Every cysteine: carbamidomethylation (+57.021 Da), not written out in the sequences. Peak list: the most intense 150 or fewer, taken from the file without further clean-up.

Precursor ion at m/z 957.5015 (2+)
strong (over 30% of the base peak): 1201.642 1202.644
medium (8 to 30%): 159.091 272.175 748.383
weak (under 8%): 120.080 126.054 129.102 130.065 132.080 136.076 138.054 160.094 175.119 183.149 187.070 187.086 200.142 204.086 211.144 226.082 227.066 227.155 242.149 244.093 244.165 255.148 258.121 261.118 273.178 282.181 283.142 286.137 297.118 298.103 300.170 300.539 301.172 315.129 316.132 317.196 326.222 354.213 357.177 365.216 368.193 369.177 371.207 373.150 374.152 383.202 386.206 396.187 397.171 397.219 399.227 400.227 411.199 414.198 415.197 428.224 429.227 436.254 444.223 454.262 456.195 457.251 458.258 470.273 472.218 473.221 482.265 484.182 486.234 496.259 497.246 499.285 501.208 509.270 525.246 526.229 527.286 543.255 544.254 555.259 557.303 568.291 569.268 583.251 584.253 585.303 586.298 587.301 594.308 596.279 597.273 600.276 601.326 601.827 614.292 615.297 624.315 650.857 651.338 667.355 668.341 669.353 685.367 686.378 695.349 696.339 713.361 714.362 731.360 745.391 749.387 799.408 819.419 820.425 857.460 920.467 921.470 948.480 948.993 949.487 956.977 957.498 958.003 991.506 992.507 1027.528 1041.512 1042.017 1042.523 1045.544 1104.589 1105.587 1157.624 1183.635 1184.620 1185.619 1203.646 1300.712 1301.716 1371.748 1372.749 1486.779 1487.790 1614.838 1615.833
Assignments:
m/z 175.119: y1 +R
m/z 400.227: y3 +PQ
m/z 457.251: y4 +G
m/z 594.308: y5 +H
m/z 651.338: y6 +G
m/z 748.383: y7 +P
m/z 819.419: y8 +A
m/z 920.467: y9 +T
m/z 991.506: y10 +A
m/z 496.259: y10^2
m/z 1104.589: y11 +L
m/z 1201.642: y12 +P
m/z 601.326: y12^2
m/z 1300.712: y13 +V
m/z 650.857: y13^2
m/z 1371.748: y14 +A
m/z 1486.779: y15 +D
m/z 1614.838: y16 +Q
m/z 300.170: b2 +WL
m/z 428.224: b3 +Q
m/z 543.255: b4 +D
m/z 614.292: b5 +A
m/z 713.361: b6 +V
m/z 383.202: y3-NH3
m/z 731.360: y7-NH3
m/z 1183.635: y12-H2O
m/z 1184.620: y12-NH3
m/z 799.408: y16-NH3^2
m/z 411.199: b3-NH3
m/z 525.246: b4-H2O
m/z 526.229: b4-NH3
m/z 596.279: b5-H2O
m/z 695.349: b6-H2O
m/z 696.339: b6-NH3
m/z 272.175: a2
m/z 586.298: a5
m/z 685.367: a6
m/z 948.993: precursor-NH3^2
m/z 957.498: precursor^2
m/z 183.149: internal PL-CO
m/z 187.070: internal DA
m/z 211.144: internal PL
m/z 242.149: internal LQ
m/z 244.093: internal QD
m/z 282.181: internal PLA
m/z 283.142: internal GPQ
m/z 315.129: internal QDA
m/z 357.177: internal LQD
m/z 414.198: internal QDAV
m/z 159.091: imm(W)
m/z 160.094: imm(W) 13C
m/z 273.178: a2 13C
m/z 301.172: b2 13C
m/z 316.132: internal QDA 13C
m/z 415.197: internal QDAV 13C
m/z 429.227: b3 13C
m/z 458.258: y4 13C
m/z 544.254: b4 13C
m/z 587.301: a5 13C
m/z 601.827: y12^2 13C
m/z 615.297: b5 13C
m/z 714.362: b6 13C
m/z 749.387: y7 13C
m/z 820.425: y8 13C
m/z 921.470: y9 13C
m/z 949.487: precursor-NH3^2 13C
m/z 958.003: precursor^2 13C
m/z 992.507: y10 13C
m/z 1105.587: y11 13C
m/z 1185.619: y12-NH3 13C
m/z 1202.644: y12 13C
m/z 1203.646: y12 13C2
m/z 1301.716: y13 13C
m/z 1372.749: y14 13C
m/z 1487.790: y15 13C
m/z 1615.833: y16 13C
Call: WLQDAVPLATAPGHGPQR
How sure: 99%
Mods: none
Monoisotopic mass: 1912.9908 Da
Matched intensity: 78%
Bond coverage: 15 of 17
From protein: Tyrosine-protein kinase receptor UFO (AXL, P30530)
Residues: 173-190
Observed mass: 1912.988 Da

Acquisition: Taxon: Homo sapiens. Experimental condition: material: urine; clinical group: healthy; extract: protein fraction (ultrafiltration retentate, digested); fraction: fraction 6; method: LC-MS/MS, Q Exactive. Which fragmentation method? HCD.